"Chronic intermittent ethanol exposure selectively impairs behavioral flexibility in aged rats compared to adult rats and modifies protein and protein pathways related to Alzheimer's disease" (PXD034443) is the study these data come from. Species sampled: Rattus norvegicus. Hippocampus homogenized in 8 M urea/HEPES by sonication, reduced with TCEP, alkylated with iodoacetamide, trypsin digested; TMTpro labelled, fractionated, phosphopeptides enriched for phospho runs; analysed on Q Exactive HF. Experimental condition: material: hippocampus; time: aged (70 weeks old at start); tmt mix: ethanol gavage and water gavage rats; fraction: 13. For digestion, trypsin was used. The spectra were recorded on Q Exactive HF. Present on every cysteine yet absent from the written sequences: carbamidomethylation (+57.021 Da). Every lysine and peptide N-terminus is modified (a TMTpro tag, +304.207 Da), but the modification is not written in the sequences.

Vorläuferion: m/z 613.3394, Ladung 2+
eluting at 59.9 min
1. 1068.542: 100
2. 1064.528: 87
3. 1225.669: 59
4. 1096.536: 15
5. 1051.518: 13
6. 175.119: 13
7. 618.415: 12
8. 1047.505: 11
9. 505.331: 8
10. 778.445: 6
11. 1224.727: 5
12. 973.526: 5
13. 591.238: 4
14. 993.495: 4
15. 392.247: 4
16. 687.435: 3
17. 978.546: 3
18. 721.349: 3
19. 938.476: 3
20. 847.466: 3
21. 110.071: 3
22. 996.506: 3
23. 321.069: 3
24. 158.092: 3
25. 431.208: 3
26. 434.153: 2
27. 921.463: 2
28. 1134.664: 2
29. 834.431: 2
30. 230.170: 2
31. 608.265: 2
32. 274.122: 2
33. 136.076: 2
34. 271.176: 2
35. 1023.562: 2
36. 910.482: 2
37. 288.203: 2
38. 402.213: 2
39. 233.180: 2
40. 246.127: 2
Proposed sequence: SILCCLR
Confidence: 99%
Alternative assignments: none found
Mass error: -0.1 ppm | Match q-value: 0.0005 | Measured neutral mass: 1224.664 Da | Residues the ladder does not order: none
Labelled peaks: 175.119 [y1]; 288.203 [y2]; 608.265 [y4]; 721.349 [y5]; 834.431 [y6]; 392.247 [b1]; 505.331 [b2]; 618.415 [b3]; 778.445 [b4]; 938.476 [b5]; 158.092 [y1-NH3]; 271.176 [y2-NH3]; 431.208 [y3-NH3]; 591.238 [y4-NH3]; 910.482 [a5]; 1225.669 [parent]